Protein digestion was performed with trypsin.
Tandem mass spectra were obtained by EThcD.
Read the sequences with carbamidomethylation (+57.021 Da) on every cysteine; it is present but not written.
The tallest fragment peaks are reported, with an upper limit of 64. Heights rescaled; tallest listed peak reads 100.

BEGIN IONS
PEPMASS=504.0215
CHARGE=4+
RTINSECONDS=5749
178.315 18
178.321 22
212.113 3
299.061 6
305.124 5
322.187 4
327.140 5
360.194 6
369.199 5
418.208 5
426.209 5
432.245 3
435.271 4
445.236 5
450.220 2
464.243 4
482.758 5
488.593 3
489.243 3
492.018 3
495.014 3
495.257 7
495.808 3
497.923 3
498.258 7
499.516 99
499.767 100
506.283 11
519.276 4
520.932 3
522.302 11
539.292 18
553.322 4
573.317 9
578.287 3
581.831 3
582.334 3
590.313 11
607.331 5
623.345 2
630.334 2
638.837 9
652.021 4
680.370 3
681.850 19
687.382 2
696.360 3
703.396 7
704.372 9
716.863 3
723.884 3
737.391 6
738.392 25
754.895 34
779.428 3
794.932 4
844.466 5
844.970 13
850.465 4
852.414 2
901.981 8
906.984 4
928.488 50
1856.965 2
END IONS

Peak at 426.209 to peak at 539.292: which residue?
The match is leucine or isoleucine (L/I): gap 113.083, residue mass 113.084.

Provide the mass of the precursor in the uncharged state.
Computed: 2012.057 Da. Method: (m/z − 1.00728) × 4.

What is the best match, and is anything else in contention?
HGDVILKPLDGMGGTSIFR
How sure: 0.99

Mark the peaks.
322.19 y2
435.27 y3
522.30 y4
623.35 y5
680.37 y6
737.39 y7
369.20 y7^2+
506.28 z4
607.33 z5
852.41 z8
681.85 z13^2+
738.39 z14^2+
794.93 z15^2+
844.47 z16^2+
901.98 z17^2+
573.32 b11^2+
638.84 b12^2+
445.24 b13^3+
464.24 b14^3+
497.92 b15^3+
212.11 c2
327.14 c3
426.21 c4
539.29 c5
495.81 c9^2+
553.32 c10^2+
581.83 c11^2+
704.37 c14^2+
754.90 c15^2+
928.49 c18^2+
360.19 y7-H2O^2+
499.52 precursor-H2O^4+
499.77 precursor-NH3^4+
582.33 c11^2+ 13C

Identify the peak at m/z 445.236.
m/z: 445.236 | Ion: b13^3+ | Description: the first 13 residues (HGDVILKPLDGMG), charge 3+

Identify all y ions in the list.
y2, y3, y4, y5, y6 and y7.

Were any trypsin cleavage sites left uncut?
Missed cleavages: none.